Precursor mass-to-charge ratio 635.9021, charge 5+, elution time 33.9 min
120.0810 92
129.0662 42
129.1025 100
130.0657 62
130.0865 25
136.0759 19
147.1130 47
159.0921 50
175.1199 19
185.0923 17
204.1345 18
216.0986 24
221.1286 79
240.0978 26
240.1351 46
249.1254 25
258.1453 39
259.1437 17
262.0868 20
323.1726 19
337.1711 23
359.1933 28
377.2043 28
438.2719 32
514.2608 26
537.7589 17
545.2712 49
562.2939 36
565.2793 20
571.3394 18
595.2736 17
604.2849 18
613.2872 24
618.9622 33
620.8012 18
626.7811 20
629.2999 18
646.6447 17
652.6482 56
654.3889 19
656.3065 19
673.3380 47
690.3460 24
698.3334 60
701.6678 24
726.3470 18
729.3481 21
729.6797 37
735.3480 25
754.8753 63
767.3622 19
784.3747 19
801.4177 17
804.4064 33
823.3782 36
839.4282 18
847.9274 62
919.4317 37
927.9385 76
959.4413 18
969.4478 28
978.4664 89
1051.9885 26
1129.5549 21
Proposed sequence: KETWQQGNTFTC(cam)SVLHEGLHNH(cam)HTEK - 45%; else KETWQQGNTFTC(cam)SVLHEGLH(cam)NHHTEK - 40%; else KETWQQGNTFTC(cam)SVLHEGLHNHH(cam)TEK - 5%
Localization is not certain.
Peak annotations (top candidate):
m/z 147.1130: y1
m/z 377.2043: y3
m/z 514.2608: y4
m/z 959.4413: y7
m/z 1129.5549: y9
m/z 565.2793: y9^2+
m/z 698.3334: y11^2+
m/z 754.8753: y12^2+
m/z 804.4064: y13^2+
m/z 847.9274: y14^2+
m/z 927.9385: y15^2+
m/z 618.9622: y15^3+
m/z 978.4664: y16^2+
m/z 652.6482: y16^3+
m/z 1051.9885: y17^2+
m/z 701.6678: y17^3+
m/z 735.3480: y18^3+
m/z 258.1453: b2
m/z 359.1933: b3
m/z 545.2712: b4
m/z 673.3380: b5
m/z 337.1711: b5^2+
m/z 823.3782: b21^3+
m/z 129.1025: y1-H2O
m/z 130.0865: y1-NH3
m/z 130.0657: y2-NH3^2+
m/z 249.1254: y4-NH3^2+
m/z 620.8012: y10-H2O^2+
m/z 919.4317: y15-NH3^2+
m/z 969.4478: y16-H2O^2+
m/z 240.1351: b2-H2O
m/z 656.3065: b5-NH3
m/z 784.3747: b6-NH3
m/z 216.0986: int NT
m/z 262.0868: int TC(cam)
m/z 120.0810: immonium F
m/z 159.0921: immonium W

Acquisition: The specimen is from Homo sapiens. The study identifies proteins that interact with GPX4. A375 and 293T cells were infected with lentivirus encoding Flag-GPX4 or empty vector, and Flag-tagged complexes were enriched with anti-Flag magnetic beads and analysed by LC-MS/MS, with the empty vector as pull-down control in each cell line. Protease for the digest: trypsin. Instrument and fragmentation method: LTQ Orbitrap, HCD.